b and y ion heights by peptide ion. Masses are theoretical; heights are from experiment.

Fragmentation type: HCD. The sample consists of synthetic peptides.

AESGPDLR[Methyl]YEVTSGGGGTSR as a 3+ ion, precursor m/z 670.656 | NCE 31
175.119	1	y1
201.087	22	b2
288.119	3	b3
339.662	2	y8²⁺
345.140	1	b4
390.186	2	y9²⁺
420.220	2	y4
477.242	4	y5
534.263	9	y6
566.767	3	b10²⁺
591.284	21	y7
616.301	1	b11²⁺
670.304	2	b7
670.831	6	y13²⁺
678.317	21	y8
727.373	28	y14²⁺
779.364	19	y9
784.887	3	y15²⁺
833.413	24	y16²⁺
840.421	1	b8
861.924	27	y17²⁺
878.433	5	y10
905.440	100	y18²⁺
969.961	3	y19²⁺
1132.527	5	b10
1170.539	2	y12
1231.595	3	b11

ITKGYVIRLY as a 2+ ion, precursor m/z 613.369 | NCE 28
182.081	3	y1
215.139	10	b2
295.165	2	y2
343.234	5	b3
400.255	5	b4
451.266	7	y3
466.290	8	b8²⁺
506.303	100	y8²⁺
522.832	7	b9²⁺
556.827	50	y9²⁺
563.319	5	b5
564.350	13	y4
662.387	3	b6
663.419	18	y5
775.471	2	b7
826.482	18	y6
883.504	88	y7
931.572	1	b8
1011.599	25	y8
1112.646	6	y9

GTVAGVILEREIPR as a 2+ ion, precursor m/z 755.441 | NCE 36
159.076	28	b2
175.119	85	y1
258.145	34	b3
272.172	100	y2
329.182	17	b4
385.256	95	y3
386.203	23	b5
456.767	15	y7²⁺
485.272	26	b6
513.309	26	y8²⁺
514.298	34	y4
562.843	15	y9²⁺
591.354	25	y10²⁺
598.356	5	b7
626.872	35	y11²⁺
670.399	38	y5
676.406	32	y12²⁺
726.930	8	y13²⁺
799.442	5	y6
840.483	6	b9
912.526	15	y7
996.584	23	b10
1025.610	25	y8
1124.679	6	y9
1125.626	80	b11
1181.700	29	y10
1238.710	58	b12
1252.737	18	y11
1335.763	17	b13

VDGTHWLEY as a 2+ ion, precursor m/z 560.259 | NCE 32
182.081	100	y1
215.103	17	b2
311.124	5	y2
510.231	14	b5
696.310	30	b6
747.346	5	y5
809.394	27	b7
905.415	9	y7
938.437	28	b8
1020.442	16	y8

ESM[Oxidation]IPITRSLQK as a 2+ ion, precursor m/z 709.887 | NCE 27
147.113	7	y1
275.171	5	y2
364.117	46	b3
388.255	1	y3
471.790	13	y8²⁺
475.287	2	y4
477.201	10	b4
528.332	2	y9²⁺
601.850	7	y10²⁺
631.389	3	y5
636.834	2	b11²⁺
645.366	9	y11²⁺
687.338	1	b6
732.436	6	y6
845.520	3	y7
942.573	100	y8
1055.657	7	y9
1144.603	6	b10
1272.662	5	b11

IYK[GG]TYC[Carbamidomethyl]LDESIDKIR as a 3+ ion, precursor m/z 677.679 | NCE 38
175.119	53	y1
277.155	16	b2
288.203	12	y2
416.298	75	y3
519.293	16	b3
531.325	62	y4
624.816	12	y10²⁺
644.409	36	y5
731.441	90	y6
756.872	20	y12²⁺
860.484	83	y7
975.511	100	y8
1088.595	57	y9
1248.625	43	y10
1411.689	26	y11
1512.736	24	y12